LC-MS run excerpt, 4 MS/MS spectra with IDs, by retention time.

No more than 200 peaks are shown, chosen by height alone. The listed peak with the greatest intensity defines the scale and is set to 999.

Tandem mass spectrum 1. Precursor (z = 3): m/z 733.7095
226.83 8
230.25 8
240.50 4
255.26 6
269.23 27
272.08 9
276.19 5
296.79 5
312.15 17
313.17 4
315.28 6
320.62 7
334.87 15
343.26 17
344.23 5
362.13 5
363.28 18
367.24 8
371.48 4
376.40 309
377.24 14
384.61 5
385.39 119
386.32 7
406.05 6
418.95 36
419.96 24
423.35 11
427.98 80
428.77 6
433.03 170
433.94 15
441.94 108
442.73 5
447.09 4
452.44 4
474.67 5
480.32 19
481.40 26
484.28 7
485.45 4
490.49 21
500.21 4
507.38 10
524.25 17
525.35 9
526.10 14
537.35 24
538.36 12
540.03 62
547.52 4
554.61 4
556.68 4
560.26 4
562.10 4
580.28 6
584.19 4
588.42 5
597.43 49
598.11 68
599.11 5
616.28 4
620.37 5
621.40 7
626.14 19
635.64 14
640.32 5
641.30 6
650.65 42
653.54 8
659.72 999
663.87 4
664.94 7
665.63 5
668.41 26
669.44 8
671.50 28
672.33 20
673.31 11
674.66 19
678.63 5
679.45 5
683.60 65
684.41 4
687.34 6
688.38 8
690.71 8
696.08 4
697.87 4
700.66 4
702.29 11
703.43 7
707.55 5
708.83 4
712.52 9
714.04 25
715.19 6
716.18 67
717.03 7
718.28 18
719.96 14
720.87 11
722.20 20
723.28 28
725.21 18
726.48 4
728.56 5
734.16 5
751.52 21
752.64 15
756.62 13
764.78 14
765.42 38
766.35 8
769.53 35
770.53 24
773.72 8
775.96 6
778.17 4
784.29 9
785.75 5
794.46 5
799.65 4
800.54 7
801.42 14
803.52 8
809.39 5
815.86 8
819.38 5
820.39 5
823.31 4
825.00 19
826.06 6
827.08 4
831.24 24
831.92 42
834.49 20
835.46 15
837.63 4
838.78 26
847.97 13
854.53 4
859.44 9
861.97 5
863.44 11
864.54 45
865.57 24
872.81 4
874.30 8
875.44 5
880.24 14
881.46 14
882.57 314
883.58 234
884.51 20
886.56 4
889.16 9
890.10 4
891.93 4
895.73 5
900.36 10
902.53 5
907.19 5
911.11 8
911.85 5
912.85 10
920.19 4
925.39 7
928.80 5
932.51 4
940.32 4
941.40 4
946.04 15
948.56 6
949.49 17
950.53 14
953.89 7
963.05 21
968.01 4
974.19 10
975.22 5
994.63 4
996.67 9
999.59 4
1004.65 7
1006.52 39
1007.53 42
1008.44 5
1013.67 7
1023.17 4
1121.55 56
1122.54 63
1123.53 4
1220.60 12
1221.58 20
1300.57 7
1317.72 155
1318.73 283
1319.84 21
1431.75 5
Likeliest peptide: (tmt)-IHGMTIPVDGDYFTFTR, probability 0.99
Calculated monoisotopic mass: 2198.1033 Da
Precursor mass error: +1.5 ppm
Matched intensity: 55%
Source protein: Retinal dehydrogenase 2 (ALDH1A2, O94788)
Interpreted peaks:
| m/z | ion |
|---|---|
| 671.50 | y5+ |
| 834.49 | y6+ +Y |
| 1006.52 | y8+ +GD |
| 1121.55 | y9+ +D |
| 1317.72 | y11+ +PV |
| 659.72 | y11++ |
| 716.18 | y12++ +I |
| 831.92 | y14++ +MT |
| 537.35 | b3+ +(tmt)-IHG |
| 269.23 | b3++ |
| 668.41 | b4+ +M |
| 769.53 | b5+ +T |
| 385.39 | b5++ |
| 882.57 | b6+ +I |
| 441.94 | b6++ |
| 490.49 | b7++ +P |
| 540.03 | b8++ +V |
| 597.43 | b9++ +D |
| 683.60 | b11++ +GD |
| 751.52 | b5-H2O+ |
| 376.40 | b5-H2O++ |
| 864.54 | b6-H2O+ |
| 433.03 | b6-H2O++ |
| 669.44 | b4+ 13C |
| 865.57 | b6-H2O+ 13C |

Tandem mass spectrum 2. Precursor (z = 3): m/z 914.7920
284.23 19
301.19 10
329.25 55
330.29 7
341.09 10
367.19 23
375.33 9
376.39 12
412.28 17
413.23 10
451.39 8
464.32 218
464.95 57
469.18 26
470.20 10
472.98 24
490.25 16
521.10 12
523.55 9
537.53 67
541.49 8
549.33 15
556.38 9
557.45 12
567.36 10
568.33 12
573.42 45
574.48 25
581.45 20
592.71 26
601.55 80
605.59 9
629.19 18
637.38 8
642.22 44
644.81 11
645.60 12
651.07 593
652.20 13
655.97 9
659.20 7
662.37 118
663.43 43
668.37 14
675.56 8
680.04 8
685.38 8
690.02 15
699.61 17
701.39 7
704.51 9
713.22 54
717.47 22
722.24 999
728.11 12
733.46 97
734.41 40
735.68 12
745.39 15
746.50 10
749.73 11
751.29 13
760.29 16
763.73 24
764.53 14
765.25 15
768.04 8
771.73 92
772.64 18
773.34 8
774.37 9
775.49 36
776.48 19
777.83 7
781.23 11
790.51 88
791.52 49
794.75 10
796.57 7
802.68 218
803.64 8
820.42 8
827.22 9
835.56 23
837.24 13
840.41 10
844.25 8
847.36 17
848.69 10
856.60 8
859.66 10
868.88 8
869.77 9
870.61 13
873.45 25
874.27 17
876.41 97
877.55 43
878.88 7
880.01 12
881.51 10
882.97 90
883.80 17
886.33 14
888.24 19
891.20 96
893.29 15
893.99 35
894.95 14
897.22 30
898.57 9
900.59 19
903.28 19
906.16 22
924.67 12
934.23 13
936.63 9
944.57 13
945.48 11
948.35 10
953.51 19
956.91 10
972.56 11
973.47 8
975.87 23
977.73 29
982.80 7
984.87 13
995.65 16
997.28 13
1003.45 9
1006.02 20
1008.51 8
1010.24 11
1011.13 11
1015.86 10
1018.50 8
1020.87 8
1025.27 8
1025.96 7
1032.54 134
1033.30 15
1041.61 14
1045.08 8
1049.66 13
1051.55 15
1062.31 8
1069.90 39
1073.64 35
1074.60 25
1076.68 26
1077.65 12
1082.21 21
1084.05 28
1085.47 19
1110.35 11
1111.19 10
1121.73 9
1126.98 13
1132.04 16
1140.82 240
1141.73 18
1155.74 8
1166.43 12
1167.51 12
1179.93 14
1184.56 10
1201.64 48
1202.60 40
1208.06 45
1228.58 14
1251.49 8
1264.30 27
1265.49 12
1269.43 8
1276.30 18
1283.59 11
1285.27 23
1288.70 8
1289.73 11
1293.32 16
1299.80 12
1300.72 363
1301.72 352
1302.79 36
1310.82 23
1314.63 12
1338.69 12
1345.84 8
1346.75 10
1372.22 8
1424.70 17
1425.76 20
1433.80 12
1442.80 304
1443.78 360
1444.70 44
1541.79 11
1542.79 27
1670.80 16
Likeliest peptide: (tmt)-VPFC(cam)GPGEQVPGPDSLTLGDDSIR, probability 0.99
Calculated monoisotopic mass: 2741.3533 Da
Precursor mass error: +0.3 ppm
Matched intensity: 49%
Source protein: Palmitoyltransferase ZDHHC8 (ZDHHC8, Q9ULC8)
Interpreted peaks:
| m/z | ion |
|---|---|
| 662.37 | y6+ |
| 775.49 | y7+ +L |
| 876.41 | y8+ +T |
| 1442.80 | y14+ |
| 722.24 | y14++ |
| 771.73 | y15++ +V |
| 835.56 | y16++ +Q |
| 329.25 | b1+ +(tmt)-V |
| 573.42 | b3+ +PF |
| 733.46 | b4+ +C(cam) |
| 790.51 | b5+ +G |
| 1073.64 | b8+ +PGE |
| 1201.64 | b9+ +Q |
| 601.55 | b9++ |
| 1300.72 | b10+ +V |
| 651.07 | b10++ |
| 1425.76 | y14-NH3+ |
| 891.20 | y17-H2O++ |
| 663.43 | y6+ 13C |
| 734.41 | b4+ 13C |
| 776.48 | y7+ 13C |
| 791.52 | b5+ 13C |
| 1074.60 | b8+ 13C |
| 1202.60 | b9+ 13C |
| 1301.72 | b10+ 13C |

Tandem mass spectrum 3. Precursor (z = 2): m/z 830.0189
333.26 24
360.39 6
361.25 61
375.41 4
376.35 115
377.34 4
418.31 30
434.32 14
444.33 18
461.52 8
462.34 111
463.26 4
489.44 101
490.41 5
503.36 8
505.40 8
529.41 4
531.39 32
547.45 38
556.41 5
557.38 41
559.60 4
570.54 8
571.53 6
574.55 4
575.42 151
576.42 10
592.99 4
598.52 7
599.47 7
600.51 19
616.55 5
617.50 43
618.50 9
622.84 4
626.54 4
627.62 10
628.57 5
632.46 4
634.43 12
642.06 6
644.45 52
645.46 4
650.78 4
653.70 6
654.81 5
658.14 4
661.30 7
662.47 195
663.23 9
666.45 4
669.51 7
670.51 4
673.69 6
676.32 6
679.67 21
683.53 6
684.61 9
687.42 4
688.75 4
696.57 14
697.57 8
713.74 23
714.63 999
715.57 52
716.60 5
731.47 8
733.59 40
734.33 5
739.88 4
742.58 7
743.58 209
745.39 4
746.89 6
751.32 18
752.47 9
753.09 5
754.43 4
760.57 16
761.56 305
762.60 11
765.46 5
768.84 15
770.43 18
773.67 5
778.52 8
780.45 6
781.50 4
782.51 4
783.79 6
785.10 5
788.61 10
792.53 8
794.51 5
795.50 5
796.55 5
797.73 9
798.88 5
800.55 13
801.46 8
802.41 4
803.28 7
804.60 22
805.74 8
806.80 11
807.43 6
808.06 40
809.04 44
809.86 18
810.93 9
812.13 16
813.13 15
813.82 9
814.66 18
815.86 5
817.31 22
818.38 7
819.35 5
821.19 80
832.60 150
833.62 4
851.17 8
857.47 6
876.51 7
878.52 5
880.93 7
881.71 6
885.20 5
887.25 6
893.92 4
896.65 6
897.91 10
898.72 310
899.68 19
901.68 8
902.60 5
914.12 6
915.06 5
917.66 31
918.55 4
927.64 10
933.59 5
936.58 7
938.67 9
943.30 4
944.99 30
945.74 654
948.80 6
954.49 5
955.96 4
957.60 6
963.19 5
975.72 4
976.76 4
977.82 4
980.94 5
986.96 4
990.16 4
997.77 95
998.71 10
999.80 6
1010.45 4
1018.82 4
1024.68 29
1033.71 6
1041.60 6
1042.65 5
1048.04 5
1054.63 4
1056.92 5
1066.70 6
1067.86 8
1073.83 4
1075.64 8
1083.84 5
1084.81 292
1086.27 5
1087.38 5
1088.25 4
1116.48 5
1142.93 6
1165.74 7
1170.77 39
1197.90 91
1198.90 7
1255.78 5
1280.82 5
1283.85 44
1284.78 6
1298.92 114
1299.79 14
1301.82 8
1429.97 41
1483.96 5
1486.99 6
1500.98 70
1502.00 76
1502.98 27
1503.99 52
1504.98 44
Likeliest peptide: (tmt)-MTISVALPQLK(tmt), probability 0.99
Calculated monoisotopic mass: 1658.0206 Da
Precursor mass error: +1.6 ppm
Matched intensity: 75%
Source protein: A-kinase anchor protein 17A (AKAP17A, Q02040)
Interpreted peaks:
| m/z | ion |
|---|---|
| 376.35 | y1+ +K(tmt) |
| 489.44 | y2+ +L |
| 617.50 | y3+ +Q |
| 714.63 | y4+ +P |
| 898.72 | y6+ +AL |
| 997.77 | y7+ +V |
| 1084.81 | y8+ +S |
| 1197.90 | y9+ +I |
| 1298.92 | y10+ +T |
| 361.25 | b1+ +(tmt)-M |
| 462.34 | b2+ +T |
| 575.42 | b3+ +I |
| 662.47 | b4+ +S |
| 761.56 | b5+ +V |
| 832.60 | b6+ +A |
| 945.74 | b7+ +L |
| 1170.77 | b9+ +PQ |
| 1283.85 | b10+ +L |
| 557.38 | b3-H2O+ |
| 644.45 | b4-H2O+ |
| 743.58 | b5-H2O+ |
| 1024.68 | b8-H2O+ |
| 333.26 | a1+ |
| 547.45 | a3+ |
| 733.59 | a5+ |
| 804.60 | a6+ |
| 917.66 | a7+ |
| 821.19 | prec-H2O++ |
| 377.34 | y1+ 13C |
| 463.26 | b2+ 13C |
| 490.41 | y2+ 13C |
| 576.42 | b3+ 13C |
| 618.50 | y3+ 13C |
| 645.46 | b4-H2O+ 13C |
| 715.57 | y4+ 13C |
| 762.60 | b5+ 13C |
| 833.62 | b6+ 13C |
| 899.68 | y6+ 13C |
| 998.71 | y7+ 13C |
| 1198.90 | y9+ 13C |
| 1284.78 | b10+ 13C |
| 1299.79 | y10+ 13C |

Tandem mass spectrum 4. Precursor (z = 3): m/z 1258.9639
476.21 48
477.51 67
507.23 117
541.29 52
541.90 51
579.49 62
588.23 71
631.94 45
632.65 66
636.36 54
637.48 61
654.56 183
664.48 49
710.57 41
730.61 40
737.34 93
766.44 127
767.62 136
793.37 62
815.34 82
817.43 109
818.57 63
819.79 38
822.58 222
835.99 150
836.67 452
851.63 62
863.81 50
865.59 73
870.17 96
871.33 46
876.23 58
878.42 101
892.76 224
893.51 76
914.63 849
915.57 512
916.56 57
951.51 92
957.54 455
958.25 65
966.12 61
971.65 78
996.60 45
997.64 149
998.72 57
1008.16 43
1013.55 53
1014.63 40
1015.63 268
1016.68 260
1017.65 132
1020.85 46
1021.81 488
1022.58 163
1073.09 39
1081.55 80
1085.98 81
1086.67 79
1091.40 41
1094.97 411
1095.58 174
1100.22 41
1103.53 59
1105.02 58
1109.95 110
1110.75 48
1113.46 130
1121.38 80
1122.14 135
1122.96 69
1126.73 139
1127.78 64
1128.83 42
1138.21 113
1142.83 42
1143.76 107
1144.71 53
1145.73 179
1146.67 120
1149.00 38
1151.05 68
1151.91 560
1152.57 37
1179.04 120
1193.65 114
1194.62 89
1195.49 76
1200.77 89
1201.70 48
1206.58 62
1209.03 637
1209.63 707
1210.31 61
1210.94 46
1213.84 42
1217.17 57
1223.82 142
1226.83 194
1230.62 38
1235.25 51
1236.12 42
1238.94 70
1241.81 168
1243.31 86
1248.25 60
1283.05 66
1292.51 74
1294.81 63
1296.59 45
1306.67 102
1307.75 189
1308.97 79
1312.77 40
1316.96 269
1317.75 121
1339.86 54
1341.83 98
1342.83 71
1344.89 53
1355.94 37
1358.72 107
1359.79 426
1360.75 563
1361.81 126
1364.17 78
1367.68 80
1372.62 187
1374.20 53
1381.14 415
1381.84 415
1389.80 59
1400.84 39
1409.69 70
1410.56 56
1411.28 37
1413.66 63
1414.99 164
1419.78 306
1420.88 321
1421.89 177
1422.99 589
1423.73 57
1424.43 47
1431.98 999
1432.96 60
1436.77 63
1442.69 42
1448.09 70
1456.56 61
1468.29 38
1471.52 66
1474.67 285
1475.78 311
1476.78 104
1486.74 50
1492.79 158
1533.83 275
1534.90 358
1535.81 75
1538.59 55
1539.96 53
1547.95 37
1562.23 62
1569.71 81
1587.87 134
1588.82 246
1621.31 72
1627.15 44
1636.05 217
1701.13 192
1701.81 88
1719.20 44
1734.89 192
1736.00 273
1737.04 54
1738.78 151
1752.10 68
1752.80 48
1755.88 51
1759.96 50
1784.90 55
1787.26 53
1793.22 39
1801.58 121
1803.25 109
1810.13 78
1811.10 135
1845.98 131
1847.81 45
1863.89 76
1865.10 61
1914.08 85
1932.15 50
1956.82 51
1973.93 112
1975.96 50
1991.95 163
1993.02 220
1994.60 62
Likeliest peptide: (tmt)-ASFEEASNQLINHIEQFLDTNETPYFMK(tmt), probability 0.99
Calculated monoisotopic mass: 3773.8653 Da
Precursor mass error: +1.2 ppm
Matched intensity: 29%
Source protein: X-ray repair cross-complementing protein 5 (XRCC5, P13010)
Interpreted peaks:
| m/z | ion |
|---|---|
| 654.56 | y3+ +FMK(tmt) |
| 817.43 | y4+ +Y |
| 914.63 | y5+ +P |
| 1015.63 | y6+ +T |
| 1359.79 | y9+ +TNE |
| 1474.67 | y10+ +D |
| 1587.87 | y11+ +L |
| 1734.89 | y12+ +F |
| 1991.95 | y14+ +EQ |
| 996.60 | y14++ |
| 1235.25 | y18++ |
| 664.48 | b4+ |
| 793.37 | b5+ +E |
| 951.51 | b7+ +AS |
| 1193.65 | b9+ +NQ |
| 1306.67 | b10+ +L |
| 1419.78 | b11+ +I |
| 1533.83 | b12+ +N |
| 835.99 | b13++ +H |
| 892.76 | b14++ +I |
| 1094.97 | b17++ +EQF |
| 1209.03 | b19++ +LD |
| 1381.14 | b22++ +TNE |
| 997.64 | y6-H2O+ |
| 1845.98 | y13-NH3+ |
| 507.23 | y2+ or a3+ |
| 818.57 | y4+ 13C |
| 915.57 | y5+ 13C |
| 998.72 | y6-H2O+ 13C |
| 1194.62 | b9+ 13C |
| 1420.88 | b11+ 13C |
| 1475.78 | y10+ 13C |
| 1993.02 | y14+ 13C |

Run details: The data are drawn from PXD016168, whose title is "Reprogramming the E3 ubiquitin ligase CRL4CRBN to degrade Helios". Origin (species): Homo sapiens. Recorded for this sample: run type: fraction series; strain: Jurkat; material: cells; health: T-cell acute lymphoblastic leukemia cell line; time: 4 hours; tmt channels: vehicle (DMSO) x3, ALV1 1 µM, ALV2 1 µM; fraction: 16. Protease for the digest: trypsin. Spectra were recorded on Orbitrap Fusion Lumos using CID fragmentation. Fragment m/z values are accurate only to about 0.5.